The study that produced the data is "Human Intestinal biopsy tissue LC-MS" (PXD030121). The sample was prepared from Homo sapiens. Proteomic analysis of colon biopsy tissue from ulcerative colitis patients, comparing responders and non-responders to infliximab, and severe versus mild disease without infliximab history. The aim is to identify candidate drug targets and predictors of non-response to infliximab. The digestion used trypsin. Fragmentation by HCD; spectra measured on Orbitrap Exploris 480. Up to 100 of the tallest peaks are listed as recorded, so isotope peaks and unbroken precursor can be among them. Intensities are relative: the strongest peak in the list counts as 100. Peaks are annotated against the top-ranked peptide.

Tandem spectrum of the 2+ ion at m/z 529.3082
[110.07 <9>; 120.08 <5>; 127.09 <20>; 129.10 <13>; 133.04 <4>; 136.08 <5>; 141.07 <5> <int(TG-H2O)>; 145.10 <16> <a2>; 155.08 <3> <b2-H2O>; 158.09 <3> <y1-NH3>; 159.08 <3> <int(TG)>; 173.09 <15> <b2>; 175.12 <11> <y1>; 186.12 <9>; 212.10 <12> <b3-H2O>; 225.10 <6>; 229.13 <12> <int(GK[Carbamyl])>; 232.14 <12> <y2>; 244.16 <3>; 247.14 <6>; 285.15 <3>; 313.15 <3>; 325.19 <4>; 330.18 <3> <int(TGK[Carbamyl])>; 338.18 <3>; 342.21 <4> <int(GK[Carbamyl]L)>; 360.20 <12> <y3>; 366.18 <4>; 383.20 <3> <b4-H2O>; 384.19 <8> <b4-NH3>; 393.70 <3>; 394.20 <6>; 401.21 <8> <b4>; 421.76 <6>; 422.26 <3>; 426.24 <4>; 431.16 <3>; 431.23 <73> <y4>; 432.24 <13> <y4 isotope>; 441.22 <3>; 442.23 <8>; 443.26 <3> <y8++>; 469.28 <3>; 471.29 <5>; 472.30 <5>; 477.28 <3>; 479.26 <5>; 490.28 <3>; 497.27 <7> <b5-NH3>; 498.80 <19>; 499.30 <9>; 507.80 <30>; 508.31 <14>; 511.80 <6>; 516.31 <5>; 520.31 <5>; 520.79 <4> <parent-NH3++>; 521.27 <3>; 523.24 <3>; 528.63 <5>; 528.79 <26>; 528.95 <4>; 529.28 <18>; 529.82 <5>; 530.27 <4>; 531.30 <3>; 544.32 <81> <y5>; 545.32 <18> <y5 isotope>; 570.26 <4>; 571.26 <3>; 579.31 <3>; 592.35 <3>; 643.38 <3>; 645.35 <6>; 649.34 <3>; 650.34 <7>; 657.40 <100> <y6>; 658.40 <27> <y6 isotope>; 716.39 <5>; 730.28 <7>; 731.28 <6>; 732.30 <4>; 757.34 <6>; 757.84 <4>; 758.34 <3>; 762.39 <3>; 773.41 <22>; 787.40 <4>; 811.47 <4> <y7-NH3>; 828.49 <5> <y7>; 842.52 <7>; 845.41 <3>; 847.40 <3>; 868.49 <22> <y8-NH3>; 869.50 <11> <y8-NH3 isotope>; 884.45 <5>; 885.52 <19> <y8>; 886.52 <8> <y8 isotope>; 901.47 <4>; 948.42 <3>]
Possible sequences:
1. ATGK[Carbamyl]LIAQGR (prob. 0.90)
Calculated monoisotopic mass: 1056.6040 Da; Error: -2.0 ppm; Backbone bonds with an ion: 8 of 9; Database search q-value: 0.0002; Source protein: Acyl-coenzyme A thioesterase 13 (ACOT13, Q9NPJ3); Location: 124-133; Observed mass: 1056.602 Da